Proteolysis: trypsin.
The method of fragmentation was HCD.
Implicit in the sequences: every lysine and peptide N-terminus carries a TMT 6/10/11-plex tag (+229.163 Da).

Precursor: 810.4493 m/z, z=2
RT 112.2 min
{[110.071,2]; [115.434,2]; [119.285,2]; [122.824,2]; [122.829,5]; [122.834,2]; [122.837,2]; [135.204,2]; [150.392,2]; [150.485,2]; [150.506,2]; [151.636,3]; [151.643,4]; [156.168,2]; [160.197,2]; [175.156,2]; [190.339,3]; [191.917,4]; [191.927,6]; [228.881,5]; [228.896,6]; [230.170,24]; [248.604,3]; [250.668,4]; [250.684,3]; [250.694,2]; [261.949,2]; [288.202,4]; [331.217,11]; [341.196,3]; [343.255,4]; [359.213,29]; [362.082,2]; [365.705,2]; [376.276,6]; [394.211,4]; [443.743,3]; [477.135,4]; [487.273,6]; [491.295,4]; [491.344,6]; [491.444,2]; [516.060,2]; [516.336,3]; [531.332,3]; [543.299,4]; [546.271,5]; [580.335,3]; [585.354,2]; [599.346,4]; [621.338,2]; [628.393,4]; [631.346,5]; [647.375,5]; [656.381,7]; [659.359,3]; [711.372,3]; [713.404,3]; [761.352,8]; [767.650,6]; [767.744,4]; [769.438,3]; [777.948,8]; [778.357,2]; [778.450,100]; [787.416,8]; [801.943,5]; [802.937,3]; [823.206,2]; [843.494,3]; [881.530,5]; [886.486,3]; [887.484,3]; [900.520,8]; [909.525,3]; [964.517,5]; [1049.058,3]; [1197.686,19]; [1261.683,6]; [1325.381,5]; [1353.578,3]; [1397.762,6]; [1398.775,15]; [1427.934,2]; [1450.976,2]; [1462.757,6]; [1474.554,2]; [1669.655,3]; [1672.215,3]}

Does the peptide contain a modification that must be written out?
Yes, it is modified: oxidation on M10.

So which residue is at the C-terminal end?
Lysine, symbol K.

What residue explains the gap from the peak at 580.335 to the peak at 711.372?
Observed difference: 131.037. Matching residue: methionine (M). Residue mass: 131.040.

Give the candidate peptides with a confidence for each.
EPSLGPVMGM(ox)K 0.90; or EPSLGPVM(ox)GMK 0.05
Too few site-determining ions to place the modification firmly.

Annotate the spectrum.
230.170 (intact tag); 331.217 (a1); 359.213 (b1); 376.276 (y1); 516.336 (y3-CH4SO); 543.299 (b3); 580.335 (y3); 599.346 (y10-CH4SO++); 631.346 (y10++); 647.375 (y4-CH4SO); 656.381 (b4); 711.372 (y4); 713.404 (b5); 778.450 (parent-CH4SO++); 843.494 (y6-CH4SO); 881.530 (a7); 900.520 (y7-CH4SO); 909.525 (b7); 964.517 (y7); 1197.686 (y10-CH4SO); 1261.683 (y10)